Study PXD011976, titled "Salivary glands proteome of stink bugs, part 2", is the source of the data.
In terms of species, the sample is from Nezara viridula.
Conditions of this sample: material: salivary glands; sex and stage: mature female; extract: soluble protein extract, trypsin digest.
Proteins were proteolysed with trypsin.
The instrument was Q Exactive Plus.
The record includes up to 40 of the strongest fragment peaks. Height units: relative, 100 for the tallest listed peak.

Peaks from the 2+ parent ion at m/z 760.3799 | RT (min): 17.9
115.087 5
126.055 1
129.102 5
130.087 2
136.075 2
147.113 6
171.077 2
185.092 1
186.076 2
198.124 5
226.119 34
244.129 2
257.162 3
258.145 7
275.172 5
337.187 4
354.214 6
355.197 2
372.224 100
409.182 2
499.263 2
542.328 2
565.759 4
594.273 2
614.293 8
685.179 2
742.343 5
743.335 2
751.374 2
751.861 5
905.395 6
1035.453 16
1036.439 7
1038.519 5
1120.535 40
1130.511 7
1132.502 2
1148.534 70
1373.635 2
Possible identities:
1) LNRDDSNYGIPQK [0.99]
Mods: none
Calculated mass: 1518.7427 Da
Mass error: +1.7 ppm
Intensity explained: 87%
Bonds covered: 7 of 12
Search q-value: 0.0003
Protein: Small ribosomal subunit protein RACK1 (NEZAVI_LOCUS9670, A0A9P0HEB6)
Taxon: Nezara viridula
Precursor neutral mass: 1518.745 Da
Identified fragments: 372.224 (y_3); 1148.534 (b_10); 1120.535 (a_10); 226.119 (PQ internal); 1035.453 (b_9); 614.293 (b_5); 258.145 (y_2-NH3); 1130.511 (b_10-H2O); 354.214 (y_3-H2O); 147.113 (y_1); 751.861 (precursor-NH3++); 198.124 (PQ-CO internal); 129.102 (y_1-H2O); 275.172 (y_2); 565.759 (b_10-H2O++); 257.162 (y_2-H2O); 1373.635 (b_12); 355.197 (y_3-NH3); 499.263 (b_4); 130.087 (y_1-NH3); 136.075 (imm. Y); 751.374 (precursor-H2O++); 542.328 (y_5)